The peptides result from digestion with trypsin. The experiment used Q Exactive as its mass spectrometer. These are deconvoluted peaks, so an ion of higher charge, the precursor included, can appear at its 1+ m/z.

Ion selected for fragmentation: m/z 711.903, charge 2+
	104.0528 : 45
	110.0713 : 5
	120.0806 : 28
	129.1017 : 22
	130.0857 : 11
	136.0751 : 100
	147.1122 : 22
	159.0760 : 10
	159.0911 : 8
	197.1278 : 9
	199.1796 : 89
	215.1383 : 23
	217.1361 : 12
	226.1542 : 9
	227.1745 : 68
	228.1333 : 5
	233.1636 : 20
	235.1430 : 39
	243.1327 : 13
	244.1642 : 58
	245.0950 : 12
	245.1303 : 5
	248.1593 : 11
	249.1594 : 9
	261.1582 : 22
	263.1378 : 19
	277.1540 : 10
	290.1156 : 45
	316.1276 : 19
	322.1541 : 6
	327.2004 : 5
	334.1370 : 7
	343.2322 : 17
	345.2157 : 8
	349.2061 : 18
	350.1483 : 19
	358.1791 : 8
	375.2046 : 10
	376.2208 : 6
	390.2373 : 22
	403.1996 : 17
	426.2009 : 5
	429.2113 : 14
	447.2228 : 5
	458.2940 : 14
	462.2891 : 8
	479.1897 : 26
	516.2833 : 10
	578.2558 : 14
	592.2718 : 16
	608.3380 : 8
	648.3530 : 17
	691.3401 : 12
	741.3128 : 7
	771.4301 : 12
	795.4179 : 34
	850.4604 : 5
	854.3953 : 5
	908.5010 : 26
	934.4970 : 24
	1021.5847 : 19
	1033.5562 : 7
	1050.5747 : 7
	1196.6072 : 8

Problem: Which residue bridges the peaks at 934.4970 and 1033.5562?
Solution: Difference 99.0592, in line with valine (V) (residue mass 99.0684).

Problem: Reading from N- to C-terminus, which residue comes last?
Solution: Lysine [K].

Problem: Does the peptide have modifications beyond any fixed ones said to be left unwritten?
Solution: No, none.

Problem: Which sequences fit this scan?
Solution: LLYVYWEIVPK, firm

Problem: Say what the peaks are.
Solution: y1 +K at 147.1122, y2 +P at 244.1642, y3 +V at 343.2322, y6 +WEI at 771.4301, y7 +Y at 934.4970, y8 +V at 1033.5562, b2 +LL at 227.1745, b3 +Y at 390.2373, y1-H2O at 129.1017, y1-NH3 at 130.0857, y2-H2O at 226.1542, a2 at 199.1796, int. LYV at 376.2208, int. YVY at 426.2009, int. WEI at 429.2113, int. YWE at 479.1897, int. VYWE at 578.2558, int. YWEI at 592.2718, imm(Y) at 136.0751, imm(W) at 159.0911